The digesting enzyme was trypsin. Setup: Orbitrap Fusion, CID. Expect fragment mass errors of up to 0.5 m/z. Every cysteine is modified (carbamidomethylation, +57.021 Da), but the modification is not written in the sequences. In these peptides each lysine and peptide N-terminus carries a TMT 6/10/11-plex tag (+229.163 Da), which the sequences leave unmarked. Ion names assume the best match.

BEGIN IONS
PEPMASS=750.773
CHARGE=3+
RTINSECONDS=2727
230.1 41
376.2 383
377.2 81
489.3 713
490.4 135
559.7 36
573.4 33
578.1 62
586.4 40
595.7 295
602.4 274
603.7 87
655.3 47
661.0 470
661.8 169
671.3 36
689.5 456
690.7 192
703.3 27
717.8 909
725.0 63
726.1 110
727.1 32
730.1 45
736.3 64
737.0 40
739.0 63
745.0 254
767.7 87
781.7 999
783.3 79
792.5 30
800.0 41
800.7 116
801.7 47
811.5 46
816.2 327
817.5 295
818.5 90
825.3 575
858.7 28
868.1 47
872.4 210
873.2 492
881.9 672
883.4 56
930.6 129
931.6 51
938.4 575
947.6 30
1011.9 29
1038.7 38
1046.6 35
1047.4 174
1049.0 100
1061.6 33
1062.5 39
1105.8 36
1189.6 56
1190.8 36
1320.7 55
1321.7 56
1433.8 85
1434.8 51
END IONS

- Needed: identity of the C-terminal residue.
  That is lysine (K).

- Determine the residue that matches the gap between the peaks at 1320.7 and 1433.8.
  The residue matching the gap of 113.1 is leucine or isoleucine (L/I), residue mass 113.1.

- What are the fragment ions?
  376.2 y1 +K
489.3 y2 +L
602.4 y3 +L
689.5 y4 +S
817.5 y5 +Q
930.6 y6 +L
1061.6 y7 +M
783.3 b5
559.7 b8^2 +YAT
1189.6 b9 +A
595.7 b9^2
1320.7 b10 +M
661.0 b10^2
1433.8 b11 +L
717.8 b11^2
781.7 b12^2 +Q
825.3 b13^2 +S
881.9 b14^2 +L
938.4 b15^2 +L
671.3 y4-18
586.4 b9-18^2
816.2 b13-18^2
872.4 b14-18^2
745.0 prec-18^3
377.2 y1 isotope
490.4 y2 isotope
818.5 y5 isotope
931.6 y6 isotope
1190.8 b9 isotope
1321.7 b10 isotope
1434.8 b11 isotope

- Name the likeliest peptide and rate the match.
  QARPTYATAMLQSLLK
Match confidence: almost certain
Other possibilities: none

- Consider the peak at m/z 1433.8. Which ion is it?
  The signal at m/z 1433.8 is annotated b11: the first 11 residues (QARPTYATAML), charge 1+.

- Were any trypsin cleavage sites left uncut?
  No missed sites.